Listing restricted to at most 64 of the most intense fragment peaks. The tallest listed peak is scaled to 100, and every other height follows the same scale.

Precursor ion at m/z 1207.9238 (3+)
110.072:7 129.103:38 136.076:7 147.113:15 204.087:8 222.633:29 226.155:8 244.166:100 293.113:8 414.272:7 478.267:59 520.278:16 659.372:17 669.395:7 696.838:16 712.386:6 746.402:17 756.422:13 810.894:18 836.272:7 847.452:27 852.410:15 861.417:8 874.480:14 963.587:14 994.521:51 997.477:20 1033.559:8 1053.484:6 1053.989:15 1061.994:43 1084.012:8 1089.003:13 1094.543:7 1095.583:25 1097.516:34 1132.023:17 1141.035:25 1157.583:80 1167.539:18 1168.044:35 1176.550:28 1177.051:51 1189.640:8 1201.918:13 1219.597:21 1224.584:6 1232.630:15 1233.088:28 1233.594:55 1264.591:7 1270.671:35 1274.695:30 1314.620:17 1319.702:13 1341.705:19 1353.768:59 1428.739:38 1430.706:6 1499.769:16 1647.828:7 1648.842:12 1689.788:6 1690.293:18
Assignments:
147.113  y1
244.166  y2
414.272  y4
659.372  y7
746.402  y8
847.452  y9
994.521  y10
1157.583  y11
1270.671  y12
1341.705  y13
1428.739  y14
1499.769  y15
669.395  b6
756.422  b7
1095.583  b10
1232.630  b11
696.838  b12++
810.894  b14++
861.417  b15++
997.477  b18++
1061.994  b19++
1097.516  b20++
1141.035  b21++
1176.550  b22++
1233.088  b23++
1314.620  b24++
1689.788  b32++
129.103  y1-H2O
226.155  b4-H2O++
852.410  b15-H2O++
1053.484  b19-NH3++
1089.003  b20-NH3++
1132.023  b21-H2O++
1167.539  b22-H2O++
1168.044  b22-NH3++
1224.584  b23-NH3++
1201.918  precursor-H2O+++
110.072  H immonium
136.076  Y immonium
1053.989  b19-NH3++ isotope
1177.051  b22++ isotope
1233.594  b23++ isotope
1690.293  b32++ isotope
Plausible peptides:
* KLLNEASTTHHC[Carbamidomethyl]VETGSQEASAIYFTSGTSGLPK (prob. 99%)
Elemental formula: C155H245N43O55S | Precursor error: +2.2 ppm | Intensity explained: 75% | Cleavages seen: 20 of 33 | Measured neutral mass: 3620.750 Da

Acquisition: The sample originates from Homo sapiens. The sample: material: kidney tissue; method: LC-MS/MS, Q Exactive HF. Digestion was done with trypsin. Fragmented by HCD.